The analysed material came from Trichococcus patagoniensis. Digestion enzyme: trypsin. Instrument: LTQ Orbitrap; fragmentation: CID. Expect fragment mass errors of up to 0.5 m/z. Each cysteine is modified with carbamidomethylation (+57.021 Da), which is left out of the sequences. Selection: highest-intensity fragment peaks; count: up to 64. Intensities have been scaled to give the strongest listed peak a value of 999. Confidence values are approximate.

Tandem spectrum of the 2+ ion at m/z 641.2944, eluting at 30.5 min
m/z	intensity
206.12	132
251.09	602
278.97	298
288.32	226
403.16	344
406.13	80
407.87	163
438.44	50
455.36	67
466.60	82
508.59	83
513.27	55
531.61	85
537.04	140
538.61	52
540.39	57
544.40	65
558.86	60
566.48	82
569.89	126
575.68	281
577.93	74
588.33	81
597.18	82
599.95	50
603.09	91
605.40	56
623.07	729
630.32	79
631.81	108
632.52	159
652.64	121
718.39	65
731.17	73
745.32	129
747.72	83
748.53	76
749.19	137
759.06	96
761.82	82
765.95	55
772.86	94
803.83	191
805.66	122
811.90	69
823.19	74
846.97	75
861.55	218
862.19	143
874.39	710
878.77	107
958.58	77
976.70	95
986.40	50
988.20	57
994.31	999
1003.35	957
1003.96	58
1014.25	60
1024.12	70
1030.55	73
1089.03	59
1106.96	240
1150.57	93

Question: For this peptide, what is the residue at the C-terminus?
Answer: The residue is arginine (R).

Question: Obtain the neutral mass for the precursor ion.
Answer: 1280.574 Da, calculated as (m/z − 1.00728) × 2.

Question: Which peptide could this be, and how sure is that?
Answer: MFEEDNLDIR - 0.99

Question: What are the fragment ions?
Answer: b8 = 994.31, y8 = 1003.35, y7 = 874.39, a2 = 251.09, y3 = 403.16, b2 = 278.97, y9^2 = 575.68, y2 = 288.32, b3 = 407.87, parent-18^2 = 632.52, b7-17 = 862.19, b4 = 537.04, b6-17 = 749.19, y6 = 745.32, y9 = 1150.57, y5 = 630.32, y8-17 = 986.40

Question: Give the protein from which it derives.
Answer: UPF0210 protein C8U37_111108 (C8U37_111108, A0A2T5IJL5), residues 13 to 22.

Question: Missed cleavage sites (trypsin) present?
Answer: Missed sites: 0.

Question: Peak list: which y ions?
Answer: y2, y3, y5, y6, y7, y8 and y9.